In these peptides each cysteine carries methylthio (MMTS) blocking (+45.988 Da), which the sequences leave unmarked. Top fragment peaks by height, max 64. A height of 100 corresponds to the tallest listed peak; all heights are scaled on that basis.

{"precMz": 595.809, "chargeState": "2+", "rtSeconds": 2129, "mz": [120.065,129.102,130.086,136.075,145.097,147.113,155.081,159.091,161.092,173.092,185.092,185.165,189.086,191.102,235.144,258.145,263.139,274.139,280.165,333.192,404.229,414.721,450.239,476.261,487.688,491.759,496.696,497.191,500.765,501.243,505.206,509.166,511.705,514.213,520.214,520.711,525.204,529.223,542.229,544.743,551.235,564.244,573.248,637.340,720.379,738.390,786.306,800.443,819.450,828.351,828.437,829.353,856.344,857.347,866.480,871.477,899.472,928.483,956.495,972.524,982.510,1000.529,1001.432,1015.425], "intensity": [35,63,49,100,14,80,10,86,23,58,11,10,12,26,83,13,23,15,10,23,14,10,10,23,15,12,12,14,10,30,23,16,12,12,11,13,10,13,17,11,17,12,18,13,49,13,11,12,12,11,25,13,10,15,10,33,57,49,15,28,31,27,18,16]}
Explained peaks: y1 at 120.065; imm Y at 136.075; y2-H2O at 173.092; int. PS at 185.092; y2 at 191.102; a2 at 235.144; b2 at 263.139; y3-H2O at 274.139; b8^2 at 414.721; b9^2 at 450.239; b4 at 476.261; b10-H2O^2 at 491.759; b10^2 at 500.765; a8 at 800.443; b8 at 828.437; a9 at 871.477; b9 at 899.472; y10 at 928.483; a10 at 972.524; b10-H2O at 982.510; b10 at 1000.529
Best candidate: YVGRPPSAATAT
Conf.: 99%
Modifications: none; Formula: C52H83N15O17; Explained intensity: 44%; Bonds covered: 6 of 11; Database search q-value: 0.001; Protein match: 2-oxoglutarate dehydrogenase, mitochondrial (AXG93_4188s1010, A0A176WDE6); Residues: 1002-1013; Organism: Marchantia polymorpha; Observed mass: 1189.603 Da

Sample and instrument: organism=Marchantia polymorpha. Enzymatic digestion was performed using trypsin. Instrument: Orbitrap Exploris 480; fragmentation: HCD.